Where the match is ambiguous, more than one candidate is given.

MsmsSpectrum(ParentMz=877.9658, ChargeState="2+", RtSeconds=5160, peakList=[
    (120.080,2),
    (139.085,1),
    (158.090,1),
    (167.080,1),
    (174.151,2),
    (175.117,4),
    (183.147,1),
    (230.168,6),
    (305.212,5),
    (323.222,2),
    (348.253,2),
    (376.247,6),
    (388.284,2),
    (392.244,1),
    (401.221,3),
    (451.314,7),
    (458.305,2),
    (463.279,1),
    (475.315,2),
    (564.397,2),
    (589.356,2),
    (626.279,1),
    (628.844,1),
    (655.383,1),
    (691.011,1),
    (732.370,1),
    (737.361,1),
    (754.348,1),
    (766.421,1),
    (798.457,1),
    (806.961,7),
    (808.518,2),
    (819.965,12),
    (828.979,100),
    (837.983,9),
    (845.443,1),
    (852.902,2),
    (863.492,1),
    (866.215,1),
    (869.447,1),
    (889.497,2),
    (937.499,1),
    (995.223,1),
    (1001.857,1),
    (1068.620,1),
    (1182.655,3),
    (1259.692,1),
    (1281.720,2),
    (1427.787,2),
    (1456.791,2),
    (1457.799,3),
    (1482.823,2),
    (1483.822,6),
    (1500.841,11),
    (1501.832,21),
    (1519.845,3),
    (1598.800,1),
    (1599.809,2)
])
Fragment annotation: 175.117 y1 +R, 458.305 y4 +GIL, 376.247 b1 +(tmtpro)-A, 475.315 b2 +V, 589.356 b3 +N, 889.497 b6 +TQA, 158.090 y1-NH3, 655.383 y7-H3PO4, 1182.655 y12-H3PO4, 1281.720 y13-H3PO4, 348.253 a1, 828.979 precursor-H3PO4^2, 869.447 precursor-NH3^2, 305.212 tag ion
Rank 1: (tmtpro)-AVNTQALS(ph)GAGILR
P(correct): 0.99
Competing matches: -
Calculated monoisotopic mass: 1753.9412 Da | Precursor error: -13.8 ppm | Cleavages seen: 6 of 13 | Observed mass: 1753.917 Da

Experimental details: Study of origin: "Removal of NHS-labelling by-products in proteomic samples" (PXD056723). The study's record names Homo sapiens and Bos taurus. Experimental condition: strain: Expi293; material: cell line tryptic peptides; treatment: pooled quench conditions; extract: phosphopeptide enriched (Zr IMAC); pooled channels: Tris, hydroxylamine, methylamine quench. The proteins had been digested by trypsin. Spectra from Orbitrap Ascend, fragmentation method HCD.